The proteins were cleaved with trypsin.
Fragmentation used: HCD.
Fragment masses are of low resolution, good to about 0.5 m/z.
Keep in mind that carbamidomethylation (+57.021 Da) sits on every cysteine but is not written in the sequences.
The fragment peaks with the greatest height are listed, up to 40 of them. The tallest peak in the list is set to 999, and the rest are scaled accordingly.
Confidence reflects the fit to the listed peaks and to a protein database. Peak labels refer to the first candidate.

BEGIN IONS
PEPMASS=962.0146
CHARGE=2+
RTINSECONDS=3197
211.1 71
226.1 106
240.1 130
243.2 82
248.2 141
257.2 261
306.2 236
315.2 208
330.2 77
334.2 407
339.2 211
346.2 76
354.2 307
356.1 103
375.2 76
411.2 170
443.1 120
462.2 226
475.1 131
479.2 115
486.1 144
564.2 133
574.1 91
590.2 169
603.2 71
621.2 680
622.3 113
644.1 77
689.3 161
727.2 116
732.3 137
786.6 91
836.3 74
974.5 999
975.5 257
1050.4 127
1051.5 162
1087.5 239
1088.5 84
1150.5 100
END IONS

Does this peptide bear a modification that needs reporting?
None.

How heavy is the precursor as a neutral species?
Neutral mass: 1922.015 Da; formula: (m/z − 1.00728) × 2.

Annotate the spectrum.
248.2 (y2 +TK), 411.2 (y3 +Y), 621.2 (y5 +PI), 974.5 (y8 +PQQ), 1087.5 (y9 +L), 334.2 (b2 +FW), 462.2 (b3 +Q), 590.2 (b4 +Q), 689.3 (b5 +V), 836.3 (b6 +F), 603.2 (y5-H2O), 732.3 (y6-NH3), 786.6 (y13-H2O²⁺), 306.2 (a2), 622.3 (y5 iso1), 975.5 (y8 iso1), 1088.5 (y9 iso1)

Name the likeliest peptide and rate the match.
FWQQVFLPQQPIYTK (0.99)

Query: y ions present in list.
y2, y3, y5, y8 and y9.

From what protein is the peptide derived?
Glycogen biosynthesis protein GlgD (glgD, P39124), residues 226 to 240.

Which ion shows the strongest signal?
The peak at m/z 974.5 is the ion y8, which here means the last 8 residues (PQQPIYTK), charge 1+.